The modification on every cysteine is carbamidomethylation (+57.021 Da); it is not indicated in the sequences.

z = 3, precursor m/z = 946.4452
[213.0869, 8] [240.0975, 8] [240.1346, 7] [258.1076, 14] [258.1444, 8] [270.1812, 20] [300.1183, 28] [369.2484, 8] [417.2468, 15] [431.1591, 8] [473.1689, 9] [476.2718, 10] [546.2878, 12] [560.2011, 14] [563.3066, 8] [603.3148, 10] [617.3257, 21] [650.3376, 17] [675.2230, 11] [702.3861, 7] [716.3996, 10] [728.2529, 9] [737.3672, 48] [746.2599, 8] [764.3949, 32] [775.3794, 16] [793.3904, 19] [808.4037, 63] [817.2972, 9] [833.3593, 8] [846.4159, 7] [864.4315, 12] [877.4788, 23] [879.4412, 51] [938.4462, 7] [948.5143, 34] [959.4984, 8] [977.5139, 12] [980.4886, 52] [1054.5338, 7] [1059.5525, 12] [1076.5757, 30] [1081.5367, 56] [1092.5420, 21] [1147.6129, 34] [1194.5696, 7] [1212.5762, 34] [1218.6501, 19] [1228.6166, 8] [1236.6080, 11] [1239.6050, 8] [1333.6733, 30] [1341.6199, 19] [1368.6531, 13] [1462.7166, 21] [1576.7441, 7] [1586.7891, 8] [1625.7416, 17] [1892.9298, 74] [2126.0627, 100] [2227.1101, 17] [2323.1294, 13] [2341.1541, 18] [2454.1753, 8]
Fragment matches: y4 = 476.27, y5 = 563.31, y6 = 650.34, y7 = 737.37, y8 = 808.40, y9 = 879.44, y10 = 980.49, y11 = 1081.54, y12 = 1212.58, y13 = 1341.62, b2 = 258.14, b6 = 793.39, b7 = 864.43, b8 = 977.51, b9 = 1092.54, b10 = 1239.61, b11 = 1368.65, b13 = 1625.74, y12-H2O = 1194.57, b2-H2O = 240.13, b6-H2O = 775.38, b7-H2O = 846.42, b8-H2O = 959.50, int EQ-H2O = 240.10, int EQ = 258.11
Ranking:
1) EKLCYVALDFEQEMTTAASSSSLEK 99%
Mods: only the fixed ones; Calculated mass: 2836.3147 Da; Precursor mass error: -0.3 ppm; Backbone bonds with an ion: 17 of 24; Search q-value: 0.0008; Taxon: Nematostella vectensis

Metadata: Material from Nematostella vectensis was analysed. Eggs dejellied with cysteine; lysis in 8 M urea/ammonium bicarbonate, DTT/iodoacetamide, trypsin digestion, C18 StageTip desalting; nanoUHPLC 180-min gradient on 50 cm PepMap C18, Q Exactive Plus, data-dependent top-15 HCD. The digest was prepared with trypsin. Charge deconvolution was applied to those fragments whose charge was readable.